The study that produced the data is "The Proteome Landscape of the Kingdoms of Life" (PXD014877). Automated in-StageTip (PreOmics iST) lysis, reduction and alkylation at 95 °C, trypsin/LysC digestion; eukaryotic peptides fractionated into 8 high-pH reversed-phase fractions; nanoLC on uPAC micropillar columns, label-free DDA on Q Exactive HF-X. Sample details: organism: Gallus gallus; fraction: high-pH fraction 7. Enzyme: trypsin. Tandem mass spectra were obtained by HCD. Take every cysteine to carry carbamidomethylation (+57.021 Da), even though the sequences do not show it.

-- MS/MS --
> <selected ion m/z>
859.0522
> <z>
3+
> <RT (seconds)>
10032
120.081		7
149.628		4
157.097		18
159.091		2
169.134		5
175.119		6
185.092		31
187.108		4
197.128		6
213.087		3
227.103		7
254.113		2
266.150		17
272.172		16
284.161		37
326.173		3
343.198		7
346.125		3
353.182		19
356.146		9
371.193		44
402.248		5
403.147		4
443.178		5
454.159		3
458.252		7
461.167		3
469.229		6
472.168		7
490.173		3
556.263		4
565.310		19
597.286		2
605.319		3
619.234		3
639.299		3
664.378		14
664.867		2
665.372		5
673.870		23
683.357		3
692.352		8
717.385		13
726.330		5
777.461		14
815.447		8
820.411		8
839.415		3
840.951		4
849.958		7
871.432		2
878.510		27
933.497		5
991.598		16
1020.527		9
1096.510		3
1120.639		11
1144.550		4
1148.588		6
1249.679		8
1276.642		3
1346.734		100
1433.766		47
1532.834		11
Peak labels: 175.119 [y1 +R]; 272.172 [y2 +P]; 458.252 [y3 +W]; 605.319 [y4 +F]; 692.352 [y5 +S]; 820.411 [y6 +Q]; 933.497 [y7 +L]; 1020.527 [y8 +S]; 1148.588 [y9 +Q]; 1276.642 [y10 +Q]; 346.125 [b3 +[Acetyl]-STD]; 403.147 [b4 +G]; 490.173 [b5 +S]; 213.087 [b2-H2O]; 472.168 [b5-H2O]; 619.234 [b6-H2O]; 120.081 [imm. F]; 159.091 [imm. W]
Peptide call: [Acetyl]-STDGSFGTGSSSDAQQSLQSFWPR, highly likely
Chemical formula: C109H159N31O42
Precursor mass error: +3.4 ppm
Intensity explained: 15%
Protein match: Nuclear transcription factor Y subunit gamma (NFYC, A0A8V0YZQ1)
Residues: 75-98
Protein's organism: Gallus gallus
Order not fixed by the main ion series: S1-D3, F6-A14
Probably mixed in: SPVSPEELTLVYNLR/2 at m/z 858.96, with 185.092 [b2]; 284.161 [b3]; 371.193 [b4]; 402.248 [y3]; 565.310 [y4]; 597.286 [b6]; 664.378 [y5]; 726.330 [b7]; 777.461 [y6]; 839.415 [b8]; 878.510 [y7]; 991.598 [y8]; 1120.639 [y9]; 1249.679 [y10]; 1346.734 [y11]; 1433.766 [y12]; 1532.834 [y13]